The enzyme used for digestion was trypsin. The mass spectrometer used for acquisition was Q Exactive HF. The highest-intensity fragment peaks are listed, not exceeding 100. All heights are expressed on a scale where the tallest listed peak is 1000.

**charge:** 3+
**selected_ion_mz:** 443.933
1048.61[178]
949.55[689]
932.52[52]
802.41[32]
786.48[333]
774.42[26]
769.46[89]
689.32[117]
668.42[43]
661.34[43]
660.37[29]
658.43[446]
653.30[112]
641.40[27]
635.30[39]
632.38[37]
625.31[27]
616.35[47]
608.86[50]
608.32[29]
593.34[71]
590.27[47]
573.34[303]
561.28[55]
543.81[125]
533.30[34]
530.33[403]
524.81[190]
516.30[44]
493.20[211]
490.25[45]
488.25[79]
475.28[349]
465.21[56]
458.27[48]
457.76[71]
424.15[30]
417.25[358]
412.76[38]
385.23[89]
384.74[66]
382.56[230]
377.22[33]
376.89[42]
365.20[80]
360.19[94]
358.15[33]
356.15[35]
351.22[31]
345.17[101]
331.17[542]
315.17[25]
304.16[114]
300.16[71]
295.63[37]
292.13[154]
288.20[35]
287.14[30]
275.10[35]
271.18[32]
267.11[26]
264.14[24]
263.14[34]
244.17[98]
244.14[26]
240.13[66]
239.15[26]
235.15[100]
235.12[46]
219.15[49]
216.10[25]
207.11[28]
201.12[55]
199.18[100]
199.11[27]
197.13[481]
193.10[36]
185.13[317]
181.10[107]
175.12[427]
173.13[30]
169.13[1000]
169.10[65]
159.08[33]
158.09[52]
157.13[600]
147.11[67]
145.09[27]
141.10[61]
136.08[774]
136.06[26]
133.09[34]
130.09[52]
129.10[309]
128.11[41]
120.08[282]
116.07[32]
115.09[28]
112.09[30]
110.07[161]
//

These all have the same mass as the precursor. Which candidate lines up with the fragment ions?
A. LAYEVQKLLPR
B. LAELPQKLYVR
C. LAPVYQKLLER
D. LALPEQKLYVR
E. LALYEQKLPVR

Option C.

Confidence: 99%
Peak labels: {"immonium R-NH3": 112.09, "immonium Y": 136.08, "internal AP-CO": 141.10, "a2": 157.13, "y1-NH3": 158.09, "internal AP": 169.10, "internal PV-CO": 169.13, "y1": 175.12, "b2": 185.13, "internal PV": 197.13, "internal VY-CO": 235.15, "internal VY": 263.14, "internal YQ-CO": 264.14, "y2-NH3": 287.14, "internal YQ": 292.13, "y2": 304.16, "internal PVY": 360.19, "y9(3+)": 382.56, "y6-H2O(2+)": 384.74, "y6-NH3(2+)": 385.23, "y3": 417.25, "y7(2+)": 475.28, "y8-NH3(2+)": 516.30, "y8(2+)": 524.81, "y4": 530.33, "internal YQKL": 533.30, "y9(2+)": 573.34, "y10(2+)": 608.86, "internal PVYQK": 616.35, "y5-NH3": 641.40, "y5": 658.43, "y6-NH3": 769.46, "y6": 786.48, "y7-NH3": 932.52, "y7": 949.55, "y8": 1048.61}